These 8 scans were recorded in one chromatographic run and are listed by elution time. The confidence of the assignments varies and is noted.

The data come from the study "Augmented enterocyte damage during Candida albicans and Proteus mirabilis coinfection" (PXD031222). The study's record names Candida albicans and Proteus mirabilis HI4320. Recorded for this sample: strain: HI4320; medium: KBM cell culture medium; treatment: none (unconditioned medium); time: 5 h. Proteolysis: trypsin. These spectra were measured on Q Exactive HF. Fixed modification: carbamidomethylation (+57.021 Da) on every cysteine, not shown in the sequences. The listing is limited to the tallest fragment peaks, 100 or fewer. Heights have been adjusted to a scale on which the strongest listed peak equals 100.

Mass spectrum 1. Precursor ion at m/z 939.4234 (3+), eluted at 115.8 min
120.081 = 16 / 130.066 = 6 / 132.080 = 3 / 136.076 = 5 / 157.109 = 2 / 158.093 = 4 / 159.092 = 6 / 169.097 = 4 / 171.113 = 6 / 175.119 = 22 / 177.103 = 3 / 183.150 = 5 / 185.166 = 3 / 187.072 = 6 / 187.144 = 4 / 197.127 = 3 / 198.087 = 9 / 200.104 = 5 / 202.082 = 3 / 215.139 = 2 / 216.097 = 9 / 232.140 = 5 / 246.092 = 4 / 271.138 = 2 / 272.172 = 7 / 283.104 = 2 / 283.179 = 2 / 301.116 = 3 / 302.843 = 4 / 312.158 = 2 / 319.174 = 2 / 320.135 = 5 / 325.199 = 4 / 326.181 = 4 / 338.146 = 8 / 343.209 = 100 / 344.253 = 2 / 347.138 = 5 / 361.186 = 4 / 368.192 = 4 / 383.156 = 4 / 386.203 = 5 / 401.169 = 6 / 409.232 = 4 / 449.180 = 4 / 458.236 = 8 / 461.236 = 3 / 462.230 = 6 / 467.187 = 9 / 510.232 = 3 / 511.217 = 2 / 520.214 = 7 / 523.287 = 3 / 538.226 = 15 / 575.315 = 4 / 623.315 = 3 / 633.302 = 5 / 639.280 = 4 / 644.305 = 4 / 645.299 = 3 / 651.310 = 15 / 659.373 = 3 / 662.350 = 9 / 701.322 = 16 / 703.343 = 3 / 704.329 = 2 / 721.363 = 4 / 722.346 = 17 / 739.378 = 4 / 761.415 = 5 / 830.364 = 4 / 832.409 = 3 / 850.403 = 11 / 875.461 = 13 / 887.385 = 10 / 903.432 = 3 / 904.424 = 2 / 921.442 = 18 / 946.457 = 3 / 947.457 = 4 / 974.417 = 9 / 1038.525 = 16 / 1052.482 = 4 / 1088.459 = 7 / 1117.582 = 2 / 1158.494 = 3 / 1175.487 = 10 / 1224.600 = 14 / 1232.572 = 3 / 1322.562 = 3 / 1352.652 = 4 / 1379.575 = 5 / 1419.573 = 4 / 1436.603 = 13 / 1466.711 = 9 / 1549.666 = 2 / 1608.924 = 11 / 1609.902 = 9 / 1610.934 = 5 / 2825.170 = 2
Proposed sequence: EAHEALAQAMNTLGGFSNSGEGGEDPAR (very strong, 99%)
Precursor error: +0.6 ppm
Fragment ions: 120.081 Imm-F | 157.109 y(1)-H2O | 158.093 y(1)-NH3 | 169.097 PA internal | 171.113 LG internal | 175.119 y(1) | 187.072 GE internal | 187.144 TL-CO internal | 197.127 TL-H2O internal | 198.087 NT-H2O internal | 200.104 AQ internal | 202.082 SN internal | 215.139 TL internal | 216.097 NT internal | 246.092 MN internal | 271.138 AQA internal | 301.116 GEGG internal | 320.135 b(3)-H2O | 325.199 y(3)-H2O | 326.181 y(3)-NH3 | 338.146 b(3) | 343.209 y(3) | 347.138 MNT internal | 386.203 NTLG internal | 449.180 b(4)-H2O | 458.236 y(4) | 467.187 b(4) | 510.232 a(5) | 520.214 b(5)-H2O | 538.226 b(5) | 623.315 a(6) | 633.302 b(6)-H2O | 644.305 y(6) | 651.310 b(6) | 701.322 y(7) | 704.329 b(7)-H2O | 722.346 b(7) | 830.364 y(8) | 850.403 b(8) | 887.385 y(9) | 903.432 b(9)-H2O | 904.424 b(9)-NH3 | 921.442 b(9) | 974.417 y(10) | 1052.482 b(10) | 1088.459 y(11) | 1175.487 y(12) | 1322.562 y(13) | 1379.575 y(14) | 1419.573 y(15)-NH3 | 1436.603 y(15)

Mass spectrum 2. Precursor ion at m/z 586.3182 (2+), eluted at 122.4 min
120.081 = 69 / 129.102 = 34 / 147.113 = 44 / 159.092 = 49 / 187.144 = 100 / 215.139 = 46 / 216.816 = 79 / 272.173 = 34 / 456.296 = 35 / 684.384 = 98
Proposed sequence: TLSWPMLAPR (strong, 90%)
Precursor error: -0.1 ppm
Fragment ions: 159.092 Imm-W | 187.144 a(2) | 215.139 b(2) | 272.173 y(2) | 456.296 y(4) | 684.384 y(6)

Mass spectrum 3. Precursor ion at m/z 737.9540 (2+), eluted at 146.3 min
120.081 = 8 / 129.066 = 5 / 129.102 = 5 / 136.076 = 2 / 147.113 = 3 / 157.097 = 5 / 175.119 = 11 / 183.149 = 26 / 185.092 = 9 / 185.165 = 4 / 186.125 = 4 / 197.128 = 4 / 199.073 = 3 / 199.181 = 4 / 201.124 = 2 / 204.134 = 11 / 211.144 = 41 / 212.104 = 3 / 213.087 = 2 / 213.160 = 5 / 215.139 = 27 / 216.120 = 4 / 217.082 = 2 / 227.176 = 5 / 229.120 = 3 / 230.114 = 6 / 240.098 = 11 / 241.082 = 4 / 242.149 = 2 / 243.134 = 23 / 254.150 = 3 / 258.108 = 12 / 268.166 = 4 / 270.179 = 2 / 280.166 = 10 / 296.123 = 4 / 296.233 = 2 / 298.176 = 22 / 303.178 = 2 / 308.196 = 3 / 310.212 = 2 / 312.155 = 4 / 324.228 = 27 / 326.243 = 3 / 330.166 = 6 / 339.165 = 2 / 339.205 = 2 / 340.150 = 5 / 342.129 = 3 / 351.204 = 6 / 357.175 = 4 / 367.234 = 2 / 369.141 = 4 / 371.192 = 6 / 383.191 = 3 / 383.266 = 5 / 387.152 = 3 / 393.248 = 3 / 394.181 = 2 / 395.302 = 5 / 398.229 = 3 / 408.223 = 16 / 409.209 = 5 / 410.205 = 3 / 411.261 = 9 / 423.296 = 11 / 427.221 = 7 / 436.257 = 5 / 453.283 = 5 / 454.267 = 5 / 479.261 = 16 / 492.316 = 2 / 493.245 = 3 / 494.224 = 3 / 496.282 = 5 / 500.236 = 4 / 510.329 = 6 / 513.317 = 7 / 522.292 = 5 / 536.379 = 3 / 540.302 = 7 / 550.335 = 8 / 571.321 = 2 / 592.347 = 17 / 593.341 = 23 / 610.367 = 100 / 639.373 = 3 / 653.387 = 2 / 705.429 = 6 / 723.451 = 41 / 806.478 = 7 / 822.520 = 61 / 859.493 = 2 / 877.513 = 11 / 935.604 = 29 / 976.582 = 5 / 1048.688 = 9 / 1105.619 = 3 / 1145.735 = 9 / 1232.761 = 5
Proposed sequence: IESPLIVLPPIQR (very strong, 99%)
Precursor error: +1.0 ppm
Fragment ions: 157.097 SP-CO internal | 175.119 y(1) | 183.149 PL-CO internal | 185.092 SP internal | 185.165 IV-CO internal | 199.073 ES-H2O internal | 199.181 LI-CO internal | 211.144 PL internal | 213.160 IV internal | 215.139 a(2) | 217.082 ES internal | 227.176 LI internal | 242.149 IQ internal | 243.134 b(2) | 280.166 SPL-H2O internal | 298.176 SPL internal | 303.178 y(2) | 308.196 LPP internal | 310.212 VLP internal | 312.155 b(3)-H2O | 324.228 PLI internal | 326.243 LIV internal | 330.166 b(3) | 339.205 PIQ internal | 409.209 b(4)-H2O | 411.261 SPLI internal | 423.296 PLIV internal | 427.221 b(4) | 436.257 PPIQ internal | 513.317 y(4) | 522.292 b(5)-H2O | 536.379 PLIVL internal | 540.302 b(5) | 593.341 y(5)-NH3 | 610.367 y(5) | 653.387 b(6) | 723.451 y(6) | 822.520 y(7) | 935.604 y(8) | 1048.688 y(9) | 1145.735 y(10)
Likely co-fragmented peptide: IEQEVATILAGFGK, charge 2, m/z 738.41; its peaks: 147.113 y(1) | 204.134 y(2) | 351.204 y(3) | 371.192 b(3) | 408.223 y(4) | 479.261 y(5) | 500.236 b(4) | 592.347 y(6) | 705.429 y(7) | 806.478 y(8) | 877.513 y(9) | 976.582 y(10) | 1105.619 y(11)

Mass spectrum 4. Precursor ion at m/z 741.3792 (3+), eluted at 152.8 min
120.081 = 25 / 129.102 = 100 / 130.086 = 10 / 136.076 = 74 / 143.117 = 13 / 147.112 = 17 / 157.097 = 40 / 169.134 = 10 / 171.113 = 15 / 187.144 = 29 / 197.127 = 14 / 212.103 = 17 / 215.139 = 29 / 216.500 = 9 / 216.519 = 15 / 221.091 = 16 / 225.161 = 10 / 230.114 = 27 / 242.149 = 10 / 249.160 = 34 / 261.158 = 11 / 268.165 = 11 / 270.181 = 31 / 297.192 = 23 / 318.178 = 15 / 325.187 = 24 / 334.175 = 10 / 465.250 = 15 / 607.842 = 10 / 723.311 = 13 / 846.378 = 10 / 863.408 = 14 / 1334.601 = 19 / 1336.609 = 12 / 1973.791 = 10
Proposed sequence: GVLYGATILGADVEHNFFGNK (strong, 90%)
Precursor error: -0.4 ppm
Fragment ions: 120.081 Imm-F | 129.102 a(2) | 130.086 y(1)-NH3 | 136.076 Imm-Y | 143.117 LG-CO internal | 147.112 y(1) | 157.097 b(2) | 171.113 LG internal | 187.144 TI-CO internal | 197.127 TI-H2O internal | 212.103 GAT-H2O internal | 215.139 TI internal | 221.091 YG internal | 230.114 GAT internal | 242.149 LGA internal | 261.158 y(2) | 270.181 b(3) | 318.178 y(3) | 334.175 LYG internal | 465.250 y(4) | 846.378 y(7)-NH3 | 863.408 y(7) | 1334.601 y(12)

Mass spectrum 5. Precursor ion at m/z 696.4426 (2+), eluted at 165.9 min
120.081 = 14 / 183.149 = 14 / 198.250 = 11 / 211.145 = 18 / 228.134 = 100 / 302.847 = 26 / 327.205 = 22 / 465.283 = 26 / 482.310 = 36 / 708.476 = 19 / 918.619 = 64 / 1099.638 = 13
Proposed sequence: LNVFPIIIPPLR (strong, 90%)
Precursor error: +0.4 ppm
Fragment ions: 120.081 Imm-F | 183.149 PI-CO internal | 211.145 PI internal | 228.134 b(2) | 327.205 b(3) | 465.283 y(4)-NH3 | 482.310 y(4) | 708.476 y(6) | 918.619 y(8)

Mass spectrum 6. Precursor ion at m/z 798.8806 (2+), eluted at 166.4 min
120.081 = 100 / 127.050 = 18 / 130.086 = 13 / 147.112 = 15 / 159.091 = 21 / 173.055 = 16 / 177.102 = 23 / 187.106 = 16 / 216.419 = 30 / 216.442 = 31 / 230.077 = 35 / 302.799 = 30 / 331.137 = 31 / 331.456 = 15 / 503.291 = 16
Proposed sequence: GDGFDLNDFLDQLK (strong, 90%)
Precursor error: -0.1 ppm
Fragment ions: 120.081 Imm-F | 130.086 y(1)-NH3 | 147.112 y(1) | 173.055 b(2) | 230.077 b(3) | 503.291 y(4)

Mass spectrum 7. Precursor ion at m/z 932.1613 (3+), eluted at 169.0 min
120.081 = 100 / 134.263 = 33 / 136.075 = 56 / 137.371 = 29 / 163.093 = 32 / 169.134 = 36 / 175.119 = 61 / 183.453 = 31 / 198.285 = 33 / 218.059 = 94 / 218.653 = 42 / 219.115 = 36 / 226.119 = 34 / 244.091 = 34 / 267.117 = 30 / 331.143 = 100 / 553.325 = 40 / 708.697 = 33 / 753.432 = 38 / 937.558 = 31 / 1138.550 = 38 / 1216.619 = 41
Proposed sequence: CGIVGIAGVNPVNQSIYDALTVLQHR (weak, 60%) / something else (weak, 40%)
Fragment ions: 136.075 Imm-Y | 175.119 y(1) | 218.059 b(2) | 331.143 b(3) | 553.325 y(4) | 753.432 y(6) | 937.558 y(8)

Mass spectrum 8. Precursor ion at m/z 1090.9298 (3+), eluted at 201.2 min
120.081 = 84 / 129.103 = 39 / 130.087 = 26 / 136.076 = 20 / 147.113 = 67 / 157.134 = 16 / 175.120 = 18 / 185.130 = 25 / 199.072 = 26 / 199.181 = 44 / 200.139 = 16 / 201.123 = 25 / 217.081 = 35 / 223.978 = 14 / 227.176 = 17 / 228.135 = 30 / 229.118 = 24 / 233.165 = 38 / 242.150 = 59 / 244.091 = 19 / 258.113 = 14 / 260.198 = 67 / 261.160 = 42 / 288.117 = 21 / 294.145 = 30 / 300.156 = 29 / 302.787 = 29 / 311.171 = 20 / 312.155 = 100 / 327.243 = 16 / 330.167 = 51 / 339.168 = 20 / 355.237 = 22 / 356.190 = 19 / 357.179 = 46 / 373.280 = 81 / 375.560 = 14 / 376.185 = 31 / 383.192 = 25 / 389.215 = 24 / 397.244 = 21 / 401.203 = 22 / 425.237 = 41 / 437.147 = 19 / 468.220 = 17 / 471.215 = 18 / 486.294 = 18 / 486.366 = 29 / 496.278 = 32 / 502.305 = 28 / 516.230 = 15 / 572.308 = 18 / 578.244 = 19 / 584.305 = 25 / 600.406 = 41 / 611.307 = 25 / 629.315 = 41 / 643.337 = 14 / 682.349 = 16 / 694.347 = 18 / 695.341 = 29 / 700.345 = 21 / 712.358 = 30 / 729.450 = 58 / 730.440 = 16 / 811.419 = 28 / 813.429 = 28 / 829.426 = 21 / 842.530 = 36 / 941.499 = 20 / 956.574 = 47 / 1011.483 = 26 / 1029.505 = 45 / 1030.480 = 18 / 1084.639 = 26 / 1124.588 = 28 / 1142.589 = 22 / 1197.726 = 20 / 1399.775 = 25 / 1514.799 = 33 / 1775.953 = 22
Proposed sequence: ESILADTVEALIGAIFLDSDIQNIENIILK (very strong, 99%)
Precursor error: +0.9 ppm
Fragment ions: 120.081 Imm-F | 129.103 y(1)-H2O | 130.087 y(1)-NH3 | 147.113 y(1) | 157.134 LA-CO internal | 185.130 LA internal | 199.072 b(2)-H2O | 199.181 IL-CO internal | 200.139 NI-CO internal | 201.123 SI internal | 217.081 b(2) | 227.176 IL internal | 228.135 NI internal | 229.118 VE internal | 233.165 IF-CO internal | 242.150 IQ internal | 244.091 EN internal | 260.198 y(2) | 261.160 IF internal | 288.117 ADT internal | 300.156 LAD internal | 312.155 b(3)-H2O | 330.167 b(3) | 356.190 IQN internal | 357.179 DIQ internal | 373.280 y(3) | 376.185 FLD internal | 389.215 GAIF internal | 401.203 LADT internal | 425.237 b(4)-H2O | 486.366 y(4) | 496.278 b(5)-H2O | 600.406 y(5) | 611.307 b(6)-H2O | 629.315 b(6) | 712.358 b(7)-H2O | 729.450 y(6) | 811.419 b(8)-H2O | 829.426 b(8) | 842.530 y(7) | 956.574 y(8) | 1011.483 b(10)-H2O | 1029.505 b(10) | 1084.639 y(9) | 1124.588 b(11)-H2O | 1142.589 b(11) | 1197.726 y(10) | 1399.775 y(12) | 1514.799 y(13)